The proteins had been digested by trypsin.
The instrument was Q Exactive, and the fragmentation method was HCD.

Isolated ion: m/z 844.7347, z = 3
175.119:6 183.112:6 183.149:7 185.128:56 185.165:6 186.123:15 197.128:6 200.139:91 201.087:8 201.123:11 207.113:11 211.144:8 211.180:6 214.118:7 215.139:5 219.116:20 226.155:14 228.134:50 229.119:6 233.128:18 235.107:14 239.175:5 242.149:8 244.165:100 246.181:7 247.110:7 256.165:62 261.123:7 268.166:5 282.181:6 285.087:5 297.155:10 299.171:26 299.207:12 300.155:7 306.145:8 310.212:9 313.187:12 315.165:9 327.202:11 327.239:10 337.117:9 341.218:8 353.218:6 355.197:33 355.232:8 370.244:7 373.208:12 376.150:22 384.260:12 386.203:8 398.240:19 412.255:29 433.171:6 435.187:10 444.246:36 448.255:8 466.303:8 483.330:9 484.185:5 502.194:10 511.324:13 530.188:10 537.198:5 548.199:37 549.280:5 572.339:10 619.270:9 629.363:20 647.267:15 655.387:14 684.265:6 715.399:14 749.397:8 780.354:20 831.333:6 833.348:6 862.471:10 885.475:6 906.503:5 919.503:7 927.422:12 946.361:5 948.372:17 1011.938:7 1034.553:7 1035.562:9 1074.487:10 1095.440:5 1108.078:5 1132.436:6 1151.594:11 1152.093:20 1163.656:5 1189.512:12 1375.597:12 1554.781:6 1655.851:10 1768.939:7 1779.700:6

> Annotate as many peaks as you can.
244.165 = y2 +PK | 373.208 = y3 +E | 444.246 = y4 +A | 572.339 = y5 +K | 629.363 = y6 +G | 780.354 = y7 +C[Trioxidation] | 927.422 = y8 +F | 1074.487 = y9 +F | 1189.512 = y10 +D | 1375.597 = y11 +W | 185.128 = b2 +AI | 256.165 = b3 +A | 355.232 = b4 +V | 412.255 = b5 +G | 511.324 = b6 +V | 226.155 = y2-H2O | 355.197 = y3-H2O | 327.239 = a4 | 384.260 = a5 | 483.330 = a6 | 228.134 = internal-AVG | 327.202 = internal-AVGV | 337.117 = internal-C[Trioxidation]GK | 341.218 = internal-IAVG | 353.218 = internal-VGVP | 376.150 = internal-PYD | 386.203 = internal-GKAE | 433.171 = internal-PYDG | 484.185 = internal-FC[Trioxidation]GK | 548.199 = internal-PYDGD | 647.267 = internal-PYDGDV

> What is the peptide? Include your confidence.
AIAVGVPYDGDVWDFFC[Trioxidation]GKAEPK
Assignment confidence: 90%

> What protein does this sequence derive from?
Iron-containing alcohol dehydrogenase (Cthe_0101, A3DBL3, Acetivibrio thermocellus), residues 106 to 128.